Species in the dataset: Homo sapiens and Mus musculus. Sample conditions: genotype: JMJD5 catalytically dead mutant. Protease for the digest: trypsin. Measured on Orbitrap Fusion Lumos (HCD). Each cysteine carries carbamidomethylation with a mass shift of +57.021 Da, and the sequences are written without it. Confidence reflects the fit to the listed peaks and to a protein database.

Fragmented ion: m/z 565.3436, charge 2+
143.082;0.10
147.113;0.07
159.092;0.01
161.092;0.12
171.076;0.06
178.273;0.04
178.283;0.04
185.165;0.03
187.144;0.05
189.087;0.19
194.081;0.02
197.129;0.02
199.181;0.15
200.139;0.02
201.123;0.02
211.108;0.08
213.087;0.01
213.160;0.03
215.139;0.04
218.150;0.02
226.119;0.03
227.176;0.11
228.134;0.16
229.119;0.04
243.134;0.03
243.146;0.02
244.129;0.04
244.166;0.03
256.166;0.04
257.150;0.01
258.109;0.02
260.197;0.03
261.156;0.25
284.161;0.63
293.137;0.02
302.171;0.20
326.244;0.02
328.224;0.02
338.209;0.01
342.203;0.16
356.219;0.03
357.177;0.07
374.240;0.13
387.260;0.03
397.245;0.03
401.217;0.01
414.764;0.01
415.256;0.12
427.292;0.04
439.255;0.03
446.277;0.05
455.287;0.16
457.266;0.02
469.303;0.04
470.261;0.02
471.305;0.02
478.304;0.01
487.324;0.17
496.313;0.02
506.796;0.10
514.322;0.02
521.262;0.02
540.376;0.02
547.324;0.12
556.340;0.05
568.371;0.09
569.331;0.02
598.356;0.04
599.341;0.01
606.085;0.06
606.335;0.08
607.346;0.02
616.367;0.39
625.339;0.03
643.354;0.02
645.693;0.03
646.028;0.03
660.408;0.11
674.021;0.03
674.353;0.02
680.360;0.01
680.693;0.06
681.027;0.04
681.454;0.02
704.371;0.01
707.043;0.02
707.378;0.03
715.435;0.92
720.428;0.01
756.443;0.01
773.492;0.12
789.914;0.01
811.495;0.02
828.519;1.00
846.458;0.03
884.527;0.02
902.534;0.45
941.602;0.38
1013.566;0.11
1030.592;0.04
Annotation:
147.113	y1
261.156	y2
374.240	y3
487.324	y4
616.367	y5
715.435	y6
828.519	y7
414.764	y7 2+
941.602	y8
471.305	y8 2+
189.087	b2
302.171	b3
415.256	b4
514.322	b5
756.443	b7
243.146	y2-H2O
244.129	y2-NH3
598.356	y5-H2O
599.341	y5-NH3
811.495	y7-NH3
171.076	b2-H2O
284.161	b3-H2O
397.245	b4-H2O
496.313	b5-H2O
161.092	a2
387.260	a4
556.340	prec-H2O 2+
185.165	int. LV-CO
187.144	int. TI-CO
197.129	int. TI-H2O
199.181	int. IL-CO
200.139	int. IN-CO
201.123	int. VE-CO
211.108	int. VE-H2O
213.160	int. LV
215.139	int. TI
227.176	int. IL
228.134	int. IN
229.119	int. VE
243.134	int. EL
326.244	int. ILV
328.224	int. TIL
338.209	int. ELI-H2O
342.203	int. LVE
356.219	int. ELI
427.292	int. TILV
455.287	int. ILVE
470.261	int. ELIN
Putative peptide: STILVELINK
Reliability: near certain
Also possible: none close
Modifications: none
Formula: C51H92N12O16
Error: -2.5 ppm